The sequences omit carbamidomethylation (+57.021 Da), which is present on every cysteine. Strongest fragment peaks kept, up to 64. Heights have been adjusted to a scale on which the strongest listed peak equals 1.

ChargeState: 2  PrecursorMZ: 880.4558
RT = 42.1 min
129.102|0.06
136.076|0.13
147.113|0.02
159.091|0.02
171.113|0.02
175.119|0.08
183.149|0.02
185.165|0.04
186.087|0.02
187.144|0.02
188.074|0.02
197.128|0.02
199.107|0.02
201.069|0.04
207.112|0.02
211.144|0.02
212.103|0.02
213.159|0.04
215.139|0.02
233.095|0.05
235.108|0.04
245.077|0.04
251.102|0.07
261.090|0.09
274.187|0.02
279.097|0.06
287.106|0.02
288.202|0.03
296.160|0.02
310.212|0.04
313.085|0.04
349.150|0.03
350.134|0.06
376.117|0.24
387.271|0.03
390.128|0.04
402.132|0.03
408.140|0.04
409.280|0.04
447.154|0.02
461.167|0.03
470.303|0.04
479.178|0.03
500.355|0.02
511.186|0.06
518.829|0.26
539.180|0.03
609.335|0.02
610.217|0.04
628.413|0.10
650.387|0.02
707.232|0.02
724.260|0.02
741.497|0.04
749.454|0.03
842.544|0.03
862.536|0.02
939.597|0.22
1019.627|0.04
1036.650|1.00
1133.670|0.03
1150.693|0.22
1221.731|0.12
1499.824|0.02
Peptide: MEDYANPPTLGALVLR 99%
PTMs: none; Formula: C78H126N20O24S; Theoretical neutral mass: 1758.8975 Da; Bonds covered: 13 of 15; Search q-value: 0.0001; Protein match: L-asparaginase, thermolabile (COPRO5265_0593, B5Y852); Protein positions: 1-16; Species: Coprothermobacter proteolyticus
Assignments:
- 1036.650: y10
- 518.829: y10++
- 376.117: b3
- 1150.693: y11
- 939.597: y9
- 136.076: immonium Y
- 1221.731: y12
- 628.413: y6
- 261.090: b2
- 175.119: y1
- 251.102: internal DY-CO
- 279.097: internal DY
- 511.186: a4
- 350.134: internal DYA
- 233.095: a2
- 185.165: internal LV-CO
- 390.128: internal EDY-H2O
- 408.140: internal EDY
- 1019.627: y10-NH3
- 245.077: internal ED
- 470.303: y9++
- 741.497: y7
- 235.108: internal YA
- 213.159: internal LV
- 610.217: b5
- 842.544: y8
- 479.178: internal EDYA
- 539.180: b4
- 349.150: internal YAN
- 288.202: y2
- 1133.670: y11-NH3
- 387.271: y3
- 500.355: y4
- 197.128: internal TL-H2O
- 707.232: b6-NH3
- 207.112: internal YA-CO
- 296.160: internal PPT
- 724.260: b6
- 212.103: internal NP
- 215.139: internal TL
- 187.144: internal TL-CO
- 199.107: internal PT
- 1499.824: y14
- 171.113: internal LG
- 186.087: internal AN

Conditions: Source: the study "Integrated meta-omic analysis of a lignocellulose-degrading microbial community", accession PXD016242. Experimental condition: organism: SEM1b microbial consortium (Ruminiclostridium thermocellum, Coprothermobacter proteolyticus, Methanothermobacter thermautotrophicus and others); material: cells from culture; medium: spruce cellulose medium; time: 13 h. Proteolysis: trypsin. Instrument used: Q Exactive. Fragmentation used: HCD.